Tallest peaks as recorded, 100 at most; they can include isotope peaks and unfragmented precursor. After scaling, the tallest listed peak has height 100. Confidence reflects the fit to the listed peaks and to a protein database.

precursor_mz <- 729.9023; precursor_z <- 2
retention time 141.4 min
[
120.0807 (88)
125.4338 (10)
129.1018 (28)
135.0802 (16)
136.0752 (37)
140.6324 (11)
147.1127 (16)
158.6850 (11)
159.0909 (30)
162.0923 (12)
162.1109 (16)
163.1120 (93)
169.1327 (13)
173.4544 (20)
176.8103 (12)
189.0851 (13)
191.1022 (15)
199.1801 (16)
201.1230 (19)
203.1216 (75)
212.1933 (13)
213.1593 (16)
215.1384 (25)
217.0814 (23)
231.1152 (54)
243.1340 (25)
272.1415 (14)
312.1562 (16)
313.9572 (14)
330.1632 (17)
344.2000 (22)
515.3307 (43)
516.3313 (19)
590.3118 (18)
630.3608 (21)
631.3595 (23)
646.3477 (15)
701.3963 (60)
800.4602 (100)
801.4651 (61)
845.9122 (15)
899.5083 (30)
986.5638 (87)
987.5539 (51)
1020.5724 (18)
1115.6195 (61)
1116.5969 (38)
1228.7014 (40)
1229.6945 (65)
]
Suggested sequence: MVLESVVADLLNR (99%)
Formula: C63H111N17O20S
Theoretical neutral mass: 1457.7912 Da
Cleavages seen: 7 of 12
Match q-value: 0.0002
Organism: Homo sapiens
Residues whose order the peaks leave open: M1-V2, S5-V6, L10-R13
Peak labels: 203.1216 a2, 231.1152 b2, 344.2000 b3, 515.3307 y4, 516.3313 y4 13C, 630.3608 y5, 701.3963 y6, 800.4602 y7, 801.4651 y7 13C, 986.5638 y9, 1115.6195 y10, 1228.7014 y11

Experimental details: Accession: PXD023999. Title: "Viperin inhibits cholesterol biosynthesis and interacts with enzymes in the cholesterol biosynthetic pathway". Sample: Homo sapiens. Experimental condition: strain: HEK293T; material: cells; genotype: 3x-FLAG empty vector; treatment: anti-FLAG pull-down; extract: anti-FLAG immunoprecipitation. The proteins were cleaved with trypsin. MS instrument: Orbitrap Fusion | fragmentation: HCD.